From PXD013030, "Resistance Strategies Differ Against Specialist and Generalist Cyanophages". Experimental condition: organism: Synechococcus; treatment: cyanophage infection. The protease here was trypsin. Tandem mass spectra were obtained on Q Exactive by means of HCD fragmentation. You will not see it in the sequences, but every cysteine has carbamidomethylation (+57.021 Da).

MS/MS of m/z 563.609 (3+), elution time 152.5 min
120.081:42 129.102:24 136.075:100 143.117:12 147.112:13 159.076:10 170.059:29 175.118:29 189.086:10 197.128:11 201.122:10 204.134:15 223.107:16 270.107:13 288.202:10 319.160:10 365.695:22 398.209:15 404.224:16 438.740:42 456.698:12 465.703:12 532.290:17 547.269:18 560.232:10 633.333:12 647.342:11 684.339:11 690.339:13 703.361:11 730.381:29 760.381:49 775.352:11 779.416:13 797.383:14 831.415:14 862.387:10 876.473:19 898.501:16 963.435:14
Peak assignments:
  147.112 y1 +K
  204.134 y2 +G
  319.160 y3 +D
  547.269 y5 +EV
  703.361 y7 +GV
  760.381 y8 +G
  831.415 y9 +A
  560.232 b5
  129.102 y1-H2O
Match: MAIDEINAAGGVEVDGK
Confidence in the match: 0.99
Modified residues: none
Monoisotopic mass: 1687.8087 Da
Explained intensity: 21%
Bond coverage: 8 of 16
Order not shown by the fragments: M1-E5, I6-A8, G11-V12, E13-V14